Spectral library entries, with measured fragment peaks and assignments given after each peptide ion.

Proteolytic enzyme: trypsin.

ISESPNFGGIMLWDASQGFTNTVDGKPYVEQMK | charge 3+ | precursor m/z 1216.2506
120.08|10 (Imm-F)
129.10|19 (y1-18)
147.11|7 (y1)
174.16|14
201.12|13 (b2)
204.09|11
212.10|19 (int PN)
217.10|10
304.11|11 (int SES)
312.16|13 (b3-18)
359.17|13 (int PNF)
369.22|30
406.21|8 (y3)
417.20|11 (b4)
516.29|8
535.25|17 (y4)
547.32|7
558.30|8
569.27|6
586.30|10 (int PNFGGI)
617.28|7 (y5-17)
628.31|8
634.32|8 (y5)
700.31|9
717.33|9
757.35|10 (b7-18)
775.36|10 (b7)
805.39|11 (y14^2)
813.39|6
830.41|10
889.41|11 (b9)
894.44|100 (y7)
907.44|13 (y16^2)
914.50|8
920.43|8
970.46|7
984.48|8 (b10-18)
1002.48|13 (b10)
1015.52|20
1031.48|19
1048.50|8
1050.51|21 (y19^2)
1079.55|45 (y9)
1115.52|10 (b11-18)
1144.56|20
1187.58|8
1192.56|8 (y21-17^2)
1194.59|36 (y10)
1197.58|14
1293.65|12 (y11)
1609.79|12 (y14)
1813.88|8 (y16)
2215.04|28 (y20)
2401.12|45 (y21)
2514.22|28 (y22)
2627.25|10 (y23-18)
2644.28|44
2758.33|11 (y24)
2815.33|11 (y25)
2855.34|12 (y26-17)
2872.38|49 (y26)
3018.47|22
3230.53|32 (y29)
3230.55|30
Confidence: very high

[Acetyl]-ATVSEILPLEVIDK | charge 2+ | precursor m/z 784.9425
101.07|10
120.08|62
129.09|18
130.08|7 (y1-17)
136.08|37
143.12|22
147.11|13 (y1)
171.11|17
173.12|9
183.13|13
185.14|7
197.10|12
201.12|9
211.13|11
215.11|17
221.09|7
233.16|7
262.14|11 (y2)
268.16|8
270.15|27
279.13|14
296.17|21 (b3-18)
314.18|21 (b3)
340.18|11
357.17|8
375.22|11 (y3)
383.19|17 (b4-18)
401.20|8 (b4)
405.20|8
439.26|17 (int PLEV)
476.27|7
512.23|20 (b5-18)
530.24|10 (b5)
552.33|12
575.34|19
644.30|10
667.35|23
685.36|17
688.42|9
744.42|8
780.43|15
798.43|10
802.47|9
805.38|8
813.47|47 (y7)
826.41|9
859.45|18
900.50|19
926.56|24 (y8)
949.53|6
952.46|10
984.51|10
990.49|30
1039.64|12 (y9)
1064.56|10
1072.54|7
1091.57|8
1121.58|18
1137.56|31
1218.64|100
1255.72|21 (y11)
1263.69|8
1285.69|7
1300.62|17
Confidence: very high

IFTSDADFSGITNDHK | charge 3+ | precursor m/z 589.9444
100.32|1
102.05|2
110.07|6 (Imm-H)
120.08|100 (Imm-F)
129.10|18 (y1-18)
136.08|2
143.12|4
147.11|5 (y1)
161.09|9
171.08|5
176.11|6
187.09|7
189.09|10
203.07|7 (int SD)
221.13|10 (int FT-28)
231.11|3 (int FT-18)
233.17|71 (a2)
235.10|5
249.12|7 (int FT)
253.09|3 (int DH)
261.16|20 (b2)
266.16|9 (y2-18)
274.10|4 (int SDA)
284.17|26 (y2)
286.10|11 (int TSD-18)
302.10|11 (int DAD)
304.11|16 (int TSD)
307.65|2 (y5^2)
331.13|3 (int TND)
362.21|3 (b3)
375.15|6 (int TSDA)
389.13|11 (int SDAD)
399.20|7 (y3)
422.22|4
436.22|4 (y8^2)
472.17|7
490.17|14
513.24|11 (y4)
520.46|8
596.28|9 (y5-18)
614.29|49 (y5)
637.25|8
727.38|11 (y6)
732.31|10 (b7-18)
766.38|8 (y7-18)
784.40|51 (y7)
853.41|12 (y8-18)
871.43|68 (y8)
935.39|6
1000.49|7 (y9-18)
1018.49|34 (y9)
1115.52|7 (y10-18)
1133.52|29 (y10)
1204.55|13 (y11)
1319.59|6 (y12)
1319.61|10
1406.62|9 (y13)
1406.63|7
1507.66|10 (y14)
Confidence: very high

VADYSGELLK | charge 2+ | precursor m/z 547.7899
103.12|12
110.07|20
116.07|5
120.08|18
123.12|2
127.09|6
129.10|100 (y1-18)
136.08|18 (Imm-Y)
145.10|14
147.11|29
156.13|11
159.09|8
169.12|3
171.11|28 (b2)
174.16|31
183.12|6
187.11|10
189.09|2
197.13|2
199.13|5
199.14|9
201.12|4
203.10|16
211.11|4
215.14|3
229.17|3
242.18|7
244.13|7
251.09|10
258.14|4 (a3)
260.20|6 (y2)
274.10|4 (int SGE)
276.16|2
279.10|3
281.16|5
285.23|40
286.14|11 (b3)
288.12|2
300.16|4
327.22|6
347.15|13
363.19|7
373.28|6 (y3)
387.19|5 (int SGEL)
410.15|4
483.27|9
512.25|7
529.28|16
559.35|6 (y5)
566.25|7
646.37|21 (y6)
678.32|14
733.34|11
762.39|4
771.39|8
791.40|6
809.44|21 (y7)
867.40|13
924.47|38 (y8)
995.50|28 (y9)
1013.59|8
1031.57|6
1077.56|6
1468.74|8
Confidence: very high

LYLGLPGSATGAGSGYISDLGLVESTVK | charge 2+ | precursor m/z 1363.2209
129.10|22 (y1-18)
147.11|4 (y1)
174.16|23
202.08|4 (int GSG)
204.08|4
242.11|3 (int PGS)
249.16|10 (a2)
262.15|3
271.14|5
277.15|12 (b2)
284.20|11 (int LGL)
313.15|4 (int PGSA)
334.18|10 (int YLG)
345.23|7
390.24|3 (b3)
396.20|7
402.24|4
414.20|4 (int PGSAT)
419.27|13 (a4)
434.25|9
435.18|5
447.26|28 (b4)
458.25|17
515.33|5
532.35|18 (a5)
542.26|3
560.34|7 (b5)
563.30|11 (y5)
662.37|10 (y6)
771.38|17
832.48|14 (y8)
842.41|8
878.43|3
945.56|16 (y9)
970.48|4
1001.49|3
1019.48|9
1060.59|7 (y10)
1098.53|4
1103.58|8
1134.54|4
1147.62|22 (y11)
1162.52|3
1169.57|7
1191.54|4
1220.54|8
1224.62|4
1256.63|3
1260.70|11 (y12)
1332.64|8
1403.72|25
1460.69|4
1480.79|12 (y14)
1504.72|3
1504.73|4
1567.82|7 (y15)
1603.80|4
1624.85|17 (y16)
1695.89|5 (y17)
1752.89|11 (y18)
2148.08|22 (y23-18)
2166.09|100 (y23)
2278.17|6
2686.33|5
Confidence: very high